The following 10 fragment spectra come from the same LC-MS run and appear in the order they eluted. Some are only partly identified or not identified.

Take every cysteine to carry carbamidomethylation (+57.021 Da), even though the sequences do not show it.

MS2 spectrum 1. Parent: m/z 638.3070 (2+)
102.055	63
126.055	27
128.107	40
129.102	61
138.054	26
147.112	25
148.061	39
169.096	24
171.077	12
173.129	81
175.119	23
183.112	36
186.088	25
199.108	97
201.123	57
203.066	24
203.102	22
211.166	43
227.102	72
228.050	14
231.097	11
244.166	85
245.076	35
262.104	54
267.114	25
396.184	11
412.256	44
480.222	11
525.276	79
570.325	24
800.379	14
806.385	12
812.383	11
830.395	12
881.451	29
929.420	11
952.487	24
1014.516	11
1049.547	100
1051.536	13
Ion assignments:
m/z 148.061: y1
m/z 262.104: y2
m/z 201.123: b2
m/z 830.395: b7
m/z 1014.516: b9
m/z 245.076: y2-NH3
m/z 800.379: y7-NH3
m/z 929.420: y8-NH3
m/z 183.112: b2-H2O
m/z 812.383: b7-H2O
m/z 173.129: a2
m/z 102.055: immonium E
Candidate: VTEENKELANE, probable, 85%
Precursor error: +0.3 ppm
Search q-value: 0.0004

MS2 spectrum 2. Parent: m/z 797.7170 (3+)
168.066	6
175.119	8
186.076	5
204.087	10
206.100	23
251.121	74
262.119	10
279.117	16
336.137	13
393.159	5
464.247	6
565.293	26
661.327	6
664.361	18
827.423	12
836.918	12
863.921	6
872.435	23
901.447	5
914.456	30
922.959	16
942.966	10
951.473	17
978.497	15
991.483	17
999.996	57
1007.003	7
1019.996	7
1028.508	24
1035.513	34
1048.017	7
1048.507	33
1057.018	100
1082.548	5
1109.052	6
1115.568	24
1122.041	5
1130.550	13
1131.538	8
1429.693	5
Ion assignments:
m/z 175.119: y1
m/z 464.247: y4
m/z 565.293: y5
m/z 664.361: y6
m/z 827.423: y7
m/z 914.456: y8
m/z 1429.693: y13
m/z 836.918: y15(2+)
m/z 872.435: y16(2+)
m/z 922.959: y17(2+)
m/z 951.473: y18(2+)
m/z 999.996: y19(2+)
m/z 1028.508: y20(2+)
m/z 1057.018: y21(2+)
m/z 1130.550: y22(2+)
m/z 279.117: b2
m/z 336.137: b3
m/z 393.159: b4
m/z 863.921: y16-NH3(2+)
m/z 991.483: y19-NH3(2+)
m/z 1019.996: y20-NH3(2+)
m/z 1048.017: y21-H2O(2+)
m/z 1048.507: y21-NH3(2+)
m/z 1122.041: y22-NH3(2+)
m/z 251.121: a2
m/z 262.119: int. FGG
Candidate: MFGGPGTASRPSSSR(cit)SYVTTSTR, probable, 90%
Precursor error: +0.3 ppm
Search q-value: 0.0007

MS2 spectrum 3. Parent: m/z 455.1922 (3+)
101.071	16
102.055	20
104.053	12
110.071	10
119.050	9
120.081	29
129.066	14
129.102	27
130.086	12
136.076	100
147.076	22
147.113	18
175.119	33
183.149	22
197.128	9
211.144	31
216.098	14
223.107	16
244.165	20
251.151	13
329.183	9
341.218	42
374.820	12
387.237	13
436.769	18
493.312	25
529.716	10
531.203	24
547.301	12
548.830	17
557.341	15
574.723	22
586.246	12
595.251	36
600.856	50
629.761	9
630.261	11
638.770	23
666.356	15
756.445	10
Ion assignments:
m/z 147.113: y1
m/z 595.251: y11(2+)
m/z 638.770: y12(2+)
m/z 129.102: y1-H2O
m/z 130.086: y1-NH3
m/z 586.246: y11-H2O(2+)
m/z 629.761: y12-H2O(2+)
m/z 630.261: y12-NH3(2+)
m/z 147.076: a2
m/z 101.071: immonium Q
m/z 104.053: immonium M
m/z 120.081: immonium F
Candidate: SSGIENGAFQGMK with a calcium ion in place of two protons (+37.947 Da); the site is not settled, possible, 40%

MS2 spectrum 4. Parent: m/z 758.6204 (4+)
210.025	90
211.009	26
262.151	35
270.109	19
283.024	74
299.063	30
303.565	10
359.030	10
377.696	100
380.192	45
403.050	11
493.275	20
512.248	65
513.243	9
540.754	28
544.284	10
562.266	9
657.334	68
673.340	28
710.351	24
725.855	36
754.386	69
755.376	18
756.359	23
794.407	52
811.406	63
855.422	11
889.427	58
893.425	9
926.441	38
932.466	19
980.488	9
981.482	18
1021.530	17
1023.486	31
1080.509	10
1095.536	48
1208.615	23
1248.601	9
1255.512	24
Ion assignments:
m/z 262.151: y2
m/z 926.441: y18(2+)
m/z 1023.486: b8
m/z 512.248: b8(2+)
m/z 1080.509: b9
m/z 540.754: b9(2+)
Candidate: MAFLRSMWGVLSALGRSGAELCTGCGSR selected as M+1, unlikely, 35%

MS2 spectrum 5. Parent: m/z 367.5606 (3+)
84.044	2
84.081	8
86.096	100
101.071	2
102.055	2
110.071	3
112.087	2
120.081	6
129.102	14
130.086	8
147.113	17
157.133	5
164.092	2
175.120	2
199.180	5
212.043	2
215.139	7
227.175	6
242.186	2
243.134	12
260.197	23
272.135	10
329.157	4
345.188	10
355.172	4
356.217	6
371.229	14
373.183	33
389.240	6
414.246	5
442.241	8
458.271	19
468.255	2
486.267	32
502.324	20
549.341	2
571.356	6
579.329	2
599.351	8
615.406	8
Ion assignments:
m/z 147.113: y1
m/z 260.197: y2
m/z 389.240: y3
m/z 502.324: y4
m/z 615.406: y5
m/z 242.186: b2
m/z 129.102: y1-H2O
m/z 130.086: y1-NH3
m/z 371.229: y3-H2O
m/z 199.180: int. LL-CO
m/z 215.139: int. EL-CO
m/z 227.175: int. LL
m/z 243.134: int. EL
m/z 356.217: int. ELL
m/z 84.044: immonium E-H2O
m/z 84.081: immonium K-NH3
m/z 86.096: immonium L/I
m/z 102.055: immonium E
Candidate: LKNELLEIK selected as M+1, likely, 70%; LKN(deam)ELLEIK, unlikely, 20%

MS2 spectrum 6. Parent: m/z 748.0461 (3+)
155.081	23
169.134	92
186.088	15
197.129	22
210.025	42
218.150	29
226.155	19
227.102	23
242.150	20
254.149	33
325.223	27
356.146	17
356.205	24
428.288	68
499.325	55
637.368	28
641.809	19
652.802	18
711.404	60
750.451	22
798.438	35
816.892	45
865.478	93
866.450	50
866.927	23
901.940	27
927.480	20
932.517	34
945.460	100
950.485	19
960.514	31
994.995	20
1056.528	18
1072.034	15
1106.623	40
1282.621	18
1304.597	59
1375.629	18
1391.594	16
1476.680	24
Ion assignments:
m/z 218.150: y2
m/z 428.288: y4
m/z 499.325: y5
m/z 711.404: y7
m/z 356.205: y7(2+)
m/z 798.438: y8
m/z 927.480: y9
m/z 1056.528: y10
m/z 1304.597: y12
m/z 652.802: y12(2+)
m/z 1375.629: y13
m/z 1476.680: y14
m/z 816.892: y16(2+)
m/z 901.940: y18(2+)
m/z 945.460: y19(2+)
m/z 994.995: y20(2+)
m/z 1072.034: y22(2+)
m/z 254.149: b3
m/z 226.155: a3
m/z 155.081: int. GP
m/z 169.134: int. PV-CO
m/z 197.129: int. PV
Candidate: VGPVSAVGVTAPEEESPDAPLAK and a sodium ion in place of a proton (+21.982 Da), position not fixed by the fragments, probable, 90%

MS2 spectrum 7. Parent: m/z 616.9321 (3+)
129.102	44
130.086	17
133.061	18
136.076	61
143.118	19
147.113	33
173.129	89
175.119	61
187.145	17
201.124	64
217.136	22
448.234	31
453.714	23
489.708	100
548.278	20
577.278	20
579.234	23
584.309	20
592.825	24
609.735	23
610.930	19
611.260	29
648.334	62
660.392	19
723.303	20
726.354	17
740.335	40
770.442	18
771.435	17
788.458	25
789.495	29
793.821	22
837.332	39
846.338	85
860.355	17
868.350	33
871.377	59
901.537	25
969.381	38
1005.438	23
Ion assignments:
m/z 175.119: y1
m/z 448.234: y3
m/z 577.278: y4
m/z 740.335: y5
m/z 871.377: y6
m/z 609.735: y9(2+)
m/z 868.350: y14(2+)
m/z 579.234: y14(3+)
m/z 201.124: b2
m/z 723.303: y5-NH3
m/z 173.129: a2
m/z 610.930: parent-H2O(3+)
m/z 611.260: parent-NH3(3+)
m/z 136.076: immonium Y
Candidate: ISETSLPPDMYECLR plus a calcium ion in place of two protons (+37.947 Da), site not determined, probable, 90%

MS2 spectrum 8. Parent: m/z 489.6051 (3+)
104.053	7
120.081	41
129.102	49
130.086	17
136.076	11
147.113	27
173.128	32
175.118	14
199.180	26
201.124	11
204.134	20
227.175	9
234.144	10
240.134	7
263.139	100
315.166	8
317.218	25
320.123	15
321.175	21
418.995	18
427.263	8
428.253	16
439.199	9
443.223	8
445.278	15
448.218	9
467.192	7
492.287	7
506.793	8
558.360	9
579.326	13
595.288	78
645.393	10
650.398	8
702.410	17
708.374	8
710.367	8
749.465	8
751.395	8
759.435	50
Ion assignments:
m/z 147.113: y1
m/z 204.134: y2
m/z 317.218: y3
m/z 445.278: y4
m/z 558.360: y5
m/z 645.393: y6
m/z 702.410: y7
m/z 759.435: y8
m/z 448.218: b4
m/z 595.288: b5
m/z 708.374: b6
m/z 129.102: y1-H2O
m/z 130.086: y1-NH3
m/z 427.263: y4-H2O
m/z 428.253: y4-NH3
m/z 173.128: int. SL-CO
m/z 201.124: int. SL
m/z 315.166: int. IGGS
m/z 320.123: int. N(deam)FG
m/z 467.192: int. N(deam)FGF
m/z 120.081: immonium F
Candidate: KN(deam)FGFIGGSLQIGK, probable, 95%
Precursor error: +0.4 ppm
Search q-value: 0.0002

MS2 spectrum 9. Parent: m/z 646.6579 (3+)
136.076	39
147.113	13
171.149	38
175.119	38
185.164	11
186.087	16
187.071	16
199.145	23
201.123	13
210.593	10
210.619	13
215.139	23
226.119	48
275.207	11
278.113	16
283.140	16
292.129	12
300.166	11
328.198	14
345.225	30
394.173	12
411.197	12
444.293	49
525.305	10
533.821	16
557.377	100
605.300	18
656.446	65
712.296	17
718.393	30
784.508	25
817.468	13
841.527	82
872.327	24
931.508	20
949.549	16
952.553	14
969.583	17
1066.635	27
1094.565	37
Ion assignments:
m/z 175.119: y1
m/z 345.225: y3
m/z 444.293: y4
m/z 557.377: y5
m/z 656.446: y6
m/z 784.508: y7
m/z 841.527: y8
m/z 969.583: y9
m/z 1066.635: y10
m/z 533.821: y10(2+)
m/z 186.087: b2
m/z 712.296: b6
m/z 872.327: b7
m/z 328.198: y3-NH3
m/z 952.553: y9-NH3
m/z 525.305: y10-NH3(2+)
m/z 226.119: int. PQ
m/z 283.140: int. PQG
m/z 292.129: int. GFS
m/z 411.197: int. PQGQ
m/z 136.076: immonium Y
Candidate: QGFSYQ(deam)CPQGQVIVAVR, likely, 65%; Q(deam)GFSYQCPQGQVIVAVR, unlikely, 30%

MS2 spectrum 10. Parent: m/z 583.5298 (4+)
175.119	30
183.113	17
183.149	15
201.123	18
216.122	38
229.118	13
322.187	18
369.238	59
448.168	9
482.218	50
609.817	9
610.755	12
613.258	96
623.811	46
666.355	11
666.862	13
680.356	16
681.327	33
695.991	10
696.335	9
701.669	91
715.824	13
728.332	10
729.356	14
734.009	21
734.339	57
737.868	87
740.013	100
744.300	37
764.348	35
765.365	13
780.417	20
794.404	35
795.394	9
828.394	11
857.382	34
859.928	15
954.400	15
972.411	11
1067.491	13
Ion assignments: no assignments
Candidate: no reliable match

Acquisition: The specimen is from Homo sapiens. Human aortic valve leaflets from heart transplant donors (controls) and from patients with calcific aortic valve disease, the latter split into noncalcified and calcified regions, were profiled by extracellular matrix proteomics to study hyalectan remodelling. This dataset holds the guanidine hydrochloride (core matrisome) extracts. Proteolysis: trypsin. Setup: Q Exactive HF, HCD.